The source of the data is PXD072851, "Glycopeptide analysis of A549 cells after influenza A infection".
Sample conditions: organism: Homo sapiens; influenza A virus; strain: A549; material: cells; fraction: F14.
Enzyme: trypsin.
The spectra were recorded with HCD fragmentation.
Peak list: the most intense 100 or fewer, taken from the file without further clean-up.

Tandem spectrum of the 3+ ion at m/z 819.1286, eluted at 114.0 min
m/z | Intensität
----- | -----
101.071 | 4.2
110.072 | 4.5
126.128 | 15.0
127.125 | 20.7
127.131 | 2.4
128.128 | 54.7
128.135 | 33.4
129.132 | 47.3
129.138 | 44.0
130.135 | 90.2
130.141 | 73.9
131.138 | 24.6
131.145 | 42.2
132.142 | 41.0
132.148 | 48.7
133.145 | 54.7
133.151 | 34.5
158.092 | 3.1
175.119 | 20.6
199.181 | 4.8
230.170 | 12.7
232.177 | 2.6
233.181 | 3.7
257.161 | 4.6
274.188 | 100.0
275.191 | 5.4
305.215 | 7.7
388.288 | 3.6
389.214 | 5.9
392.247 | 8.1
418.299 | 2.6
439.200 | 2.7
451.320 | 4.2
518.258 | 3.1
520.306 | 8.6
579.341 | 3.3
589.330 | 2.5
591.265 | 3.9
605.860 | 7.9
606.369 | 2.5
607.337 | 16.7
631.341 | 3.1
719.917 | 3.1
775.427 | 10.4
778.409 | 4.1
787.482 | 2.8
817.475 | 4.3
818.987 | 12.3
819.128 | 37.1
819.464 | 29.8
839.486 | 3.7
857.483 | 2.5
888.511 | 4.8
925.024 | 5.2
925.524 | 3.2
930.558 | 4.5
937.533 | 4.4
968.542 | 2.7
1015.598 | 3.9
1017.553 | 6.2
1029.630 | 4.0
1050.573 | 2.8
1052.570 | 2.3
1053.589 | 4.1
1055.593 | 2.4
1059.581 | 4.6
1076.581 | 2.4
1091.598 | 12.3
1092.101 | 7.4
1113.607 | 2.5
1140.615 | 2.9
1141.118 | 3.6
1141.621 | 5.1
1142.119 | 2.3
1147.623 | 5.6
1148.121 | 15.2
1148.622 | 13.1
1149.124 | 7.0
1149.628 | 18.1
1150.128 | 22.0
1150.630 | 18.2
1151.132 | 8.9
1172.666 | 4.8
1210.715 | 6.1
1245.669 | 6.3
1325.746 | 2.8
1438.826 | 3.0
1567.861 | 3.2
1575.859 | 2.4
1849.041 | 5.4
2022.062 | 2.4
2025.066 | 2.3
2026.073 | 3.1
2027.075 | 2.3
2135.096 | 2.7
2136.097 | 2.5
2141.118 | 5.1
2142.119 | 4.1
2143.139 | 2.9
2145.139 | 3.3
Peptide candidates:
1. [TMTpro]-SQSPALELDK[TMTpro]FLEDVR 99%
Modified residues: a TMTpro tag on the N-terminus and a TMTpro tag on K10 | Molecular formula: C97[13C]14H181N23[15N]4O34 | Calculated mass: 2454.3615 Da | Precursor mass error: +1.0 ppm | Matched intensity: 79% | Cleavages seen: 14 of 15 | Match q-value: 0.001 | From protein: Nuclear receptor-binding protein (NRBP1, Q9UHY1) | Location: 383-398 | Organism: Homo sapiens | Measured neutral mass: 2454.364 Da | Termini: one end was not made by the enzyme
Labelled peaks:
* 274.188 = y2
* 130.135 = reporter ion
* 130.141 = reporter ion
* 128.128 = reporter ion
* 133.145 = reporter ion
* 132.148 = reporter ion
* 129.132 = reporter ion
* 129.138 = reporter ion
* 131.145 = reporter ion
* 132.142 = reporter ion
* 819.128 = parent^3
* 133.151 = reporter ion
* 128.135 = reporter ion
* 819.464 = parent^3 13C
* 131.138 = reporter ion
* 127.125 = reporter ion
* 175.119 = y1
* 607.337 = b3
* 126.128 = reporter ion
* 1091.598 = b14^2
* 775.427 = b5
* 520.306 = b2
* 392.247 = b1
* 605.860 = y7^2
* 305.215 = cleaved tag
* 1092.101 = b14^2 13C
* 1245.669 = b9
* 1017.553 = b7
* 1210.715 = y7
* 389.214 = y3
* 1849.041 = y13
* 275.191 = y2 13C
* 925.024 = y13^2
* 888.511 = b6
* 257.161 = y2-NH3
* 101.071 = Imm-Q
* 778.409 = y6
* 839.486 = b10^2
* 579.341 = a3
* 925.524 = y13^2 13C
* 1567.861 = y10
* 631.341 = y5
* 719.917 = y9^2
* 518.258 = y4
* 158.092 = y1-NH3
* 1438.826 = y9
* 1325.746 = y8
* 968.542 = y14^2
* 1113.607 = b8-NH3
* 589.330 = b3-H2O
* 127.131 = reporter ion